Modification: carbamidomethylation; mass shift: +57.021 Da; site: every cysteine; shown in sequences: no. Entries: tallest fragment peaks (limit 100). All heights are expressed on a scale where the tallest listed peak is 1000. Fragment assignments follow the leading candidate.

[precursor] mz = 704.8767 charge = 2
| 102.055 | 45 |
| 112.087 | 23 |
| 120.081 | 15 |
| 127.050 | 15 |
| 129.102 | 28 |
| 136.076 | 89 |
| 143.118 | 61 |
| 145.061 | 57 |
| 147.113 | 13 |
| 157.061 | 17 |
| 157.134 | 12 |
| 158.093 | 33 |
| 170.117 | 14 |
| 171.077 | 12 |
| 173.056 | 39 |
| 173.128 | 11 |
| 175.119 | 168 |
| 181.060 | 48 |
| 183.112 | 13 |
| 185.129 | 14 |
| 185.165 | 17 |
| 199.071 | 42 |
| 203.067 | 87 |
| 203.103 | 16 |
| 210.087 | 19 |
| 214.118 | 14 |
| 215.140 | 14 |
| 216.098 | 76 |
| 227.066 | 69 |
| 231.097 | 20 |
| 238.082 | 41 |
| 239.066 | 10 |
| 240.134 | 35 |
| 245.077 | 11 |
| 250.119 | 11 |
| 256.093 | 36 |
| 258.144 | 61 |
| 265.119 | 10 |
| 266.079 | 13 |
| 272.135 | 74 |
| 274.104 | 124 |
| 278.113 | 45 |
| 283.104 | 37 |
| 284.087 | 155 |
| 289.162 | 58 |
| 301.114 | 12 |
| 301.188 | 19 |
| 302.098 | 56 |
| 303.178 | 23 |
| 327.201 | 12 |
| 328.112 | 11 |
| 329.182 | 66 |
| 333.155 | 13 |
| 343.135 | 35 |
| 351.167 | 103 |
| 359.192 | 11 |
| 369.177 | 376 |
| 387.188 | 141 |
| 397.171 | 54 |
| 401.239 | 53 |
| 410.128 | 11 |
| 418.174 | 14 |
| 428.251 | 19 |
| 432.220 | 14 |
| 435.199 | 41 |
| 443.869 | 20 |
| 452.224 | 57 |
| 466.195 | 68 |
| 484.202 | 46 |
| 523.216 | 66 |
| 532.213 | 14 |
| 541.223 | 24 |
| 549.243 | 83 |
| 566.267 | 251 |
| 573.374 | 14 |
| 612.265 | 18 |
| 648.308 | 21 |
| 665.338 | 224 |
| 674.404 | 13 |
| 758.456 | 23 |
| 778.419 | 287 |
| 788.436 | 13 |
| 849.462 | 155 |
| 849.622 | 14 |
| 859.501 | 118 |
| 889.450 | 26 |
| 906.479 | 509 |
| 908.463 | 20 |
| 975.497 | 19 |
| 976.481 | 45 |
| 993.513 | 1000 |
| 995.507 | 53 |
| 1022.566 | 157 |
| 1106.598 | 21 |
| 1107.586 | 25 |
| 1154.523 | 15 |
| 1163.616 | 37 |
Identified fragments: 175.119 = y1; 573.374 = y5; 758.456 = y7; 859.501 = y8; 1022.566 = y9; 203.067 = b2; 274.104 = b3; 387.188 = b4; 158.093 = y1-17; 256.093 = b3-18; 369.177 = b4-18; 359.192 = a4; 240.134 = int. ASV-18; 258.144 = int. ASV; 112.087 = imm(R-17); 136.076 = imm(Y)
Call: SDAIYTNASVIVR - confident
Precursor error: +2.2 ppm | Matched intensity: 23% | Bond coverage: 7 of 12 | Neutral mass: 1407.739 Da | Residues whose order the peaks leave open: S1-D2, N7-A8, S9-V12

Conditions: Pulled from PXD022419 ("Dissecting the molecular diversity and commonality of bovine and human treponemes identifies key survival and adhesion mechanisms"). Sample details: material: cell pellet. Digested with trypsin. The instrument was Q Exactive.